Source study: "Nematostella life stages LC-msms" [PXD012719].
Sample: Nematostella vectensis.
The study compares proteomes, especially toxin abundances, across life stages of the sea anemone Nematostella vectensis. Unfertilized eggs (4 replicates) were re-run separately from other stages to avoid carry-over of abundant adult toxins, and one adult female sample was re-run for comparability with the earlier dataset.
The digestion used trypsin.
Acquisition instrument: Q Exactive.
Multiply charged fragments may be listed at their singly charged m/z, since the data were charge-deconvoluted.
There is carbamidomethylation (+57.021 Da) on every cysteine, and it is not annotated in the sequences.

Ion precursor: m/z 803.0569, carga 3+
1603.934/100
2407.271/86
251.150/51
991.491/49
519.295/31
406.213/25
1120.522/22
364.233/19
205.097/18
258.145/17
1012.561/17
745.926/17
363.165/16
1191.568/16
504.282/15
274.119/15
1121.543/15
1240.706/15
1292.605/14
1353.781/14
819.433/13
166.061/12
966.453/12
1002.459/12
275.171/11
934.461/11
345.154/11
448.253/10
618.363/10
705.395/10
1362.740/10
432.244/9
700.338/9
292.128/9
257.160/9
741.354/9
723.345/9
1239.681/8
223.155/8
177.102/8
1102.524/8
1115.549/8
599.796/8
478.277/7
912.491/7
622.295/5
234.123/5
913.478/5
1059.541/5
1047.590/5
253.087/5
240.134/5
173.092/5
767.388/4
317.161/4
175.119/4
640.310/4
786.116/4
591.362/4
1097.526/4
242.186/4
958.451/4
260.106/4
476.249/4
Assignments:
m/z 173.09: internal TA
m/z 177.10: a2
m/z 205.10: b2
m/z 257.16: y2-H2O
m/z 258.15: y2-NH3
m/z 260.11: internal MQ
m/z 274.12: b3-H2O
m/z 275.17: y2
m/z 292.13: b3
m/z 345.15: b4-H2O
m/z 363.17: b4
m/z 406.21: y3
m/z 448.25: a5
m/z 476.25: b5
m/z 519.30: y4
m/z 599.80: b13-H2O^2+
m/z 618.36: y5
m/z 705.40: y6
m/z 819.43: y7
m/z 934.46: y8
m/z 966.45: y19^2+
m/z 991.49: y9
m/z 1002.46: b11
m/z 1097.53: b12-H2O
m/z 1102.52: y10-H2O
m/z 1115.55: b12
m/z 1120.52: y10
m/z 1121.54: y23-H2O^2+
m/z 1191.57: y11
m/z 1292.61: y12
Possible identities:
* FGSAIAGSHSSITAEGDNSVLMQK (99%)
Modified residues: none
Monoisotopic mass: 2406.1485 Da
Error: +0.1 ppm
Matched intensity: 45%
Source protein: acyl-CoA oxidase (NEMVEDRAFT_v1g60573, A7SKL5)
Observed mass: 2406.149 Da